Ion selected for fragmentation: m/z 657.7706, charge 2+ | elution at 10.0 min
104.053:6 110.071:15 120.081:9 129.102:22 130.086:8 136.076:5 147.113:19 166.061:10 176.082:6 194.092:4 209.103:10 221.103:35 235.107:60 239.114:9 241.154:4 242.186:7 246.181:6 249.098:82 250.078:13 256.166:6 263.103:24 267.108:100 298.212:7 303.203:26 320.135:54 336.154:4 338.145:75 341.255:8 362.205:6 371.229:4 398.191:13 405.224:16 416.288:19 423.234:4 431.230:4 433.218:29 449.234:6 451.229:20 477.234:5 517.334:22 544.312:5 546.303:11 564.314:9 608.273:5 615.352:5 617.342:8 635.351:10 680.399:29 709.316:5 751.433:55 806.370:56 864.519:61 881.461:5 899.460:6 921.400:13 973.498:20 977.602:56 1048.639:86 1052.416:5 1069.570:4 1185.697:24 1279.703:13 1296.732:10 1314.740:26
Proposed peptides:
1. DFMDPTMDNTK (secure, 99%)
Mods: none | Calculated mass: 1313.5268 Da | Precursor error: -0.1 ppm | Explained intensity: 18% | Cleavages seen: 8 of 10 | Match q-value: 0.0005 | Observed mass: 1313.527 Da | Order taken from the database: D1-F2, N9-T10
Identified fragments:
104.053 6 immonium M
110.071 15 unassigned
120.081 9 immonium F
129.102 22 y1-H2O
130.086 8 y1-NH3
136.076 5 unassigned
147.113 19 y1
166.061 10 unassigned
176.082 6 unassigned
194.092 4 unassigned
209.103 10 unassigned
221.103 35 unassigned
235.107 60 a2
239.114 9 unassigned
241.154 4 unassigned
242.186 7 unassigned
246.181 6 unassigned
249.098 82 unassigned
250.078 13 unassigned
256.166 6 unassigned
263.103 24 b2
267.108 100 unassigned
298.212 7 unassigned
303.203 26 unassigned
320.135 54 unassigned
336.154 4 unassigned
338.145 75 unassigned
341.255 8 unassigned
362.205 6 y3
371.229 4 unassigned
398.191 13 unassigned
405.224 16 unassigned
416.288 19 unassigned
423.234 4 unassigned
431.230 4 unassigned
433.218 29 unassigned
449.234 6 unassigned
451.229 20 unassigned
477.234 5 y4
517.334 22 unassigned
544.312 5 unassigned
546.303 11 unassigned
564.314 9 unassigned
608.273 5 y5
615.352 5 unassigned
617.342 8 unassigned
635.351 10 unassigned
680.399 29 unassigned
709.316 5 y6
751.433 55 unassigned
806.370 56 y7
864.519 61 unassigned
881.461 5 unassigned
899.460 6 unassigned
921.400 13 y8
973.498 20 unassigned
977.602 56 unassigned
1048.639 86 unassigned
1052.416 5 unassigned
1069.570 4 unassigned
1185.697 24 unassigned
1279.703 13 unassigned
1296.732 10 unassigned
1314.740 26 unassigned

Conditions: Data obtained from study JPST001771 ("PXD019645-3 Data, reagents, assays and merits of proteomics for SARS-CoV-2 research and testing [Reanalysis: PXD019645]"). The study provides deep proteomes of cell line models used in SARS-CoV-2 research (Calu-3, Caco-2, ACE2-transfected A549, Vero E6) and follows proteome changes upon SARS-CoV-2 infection of Vero E6 cells. It also builds spectral libraries for DIA and PRM assays of viral proteins. The sample: material: cells. The peptides come from proteins digested with trypsin. The measurements were made on Orbitrap Fusion Lumos.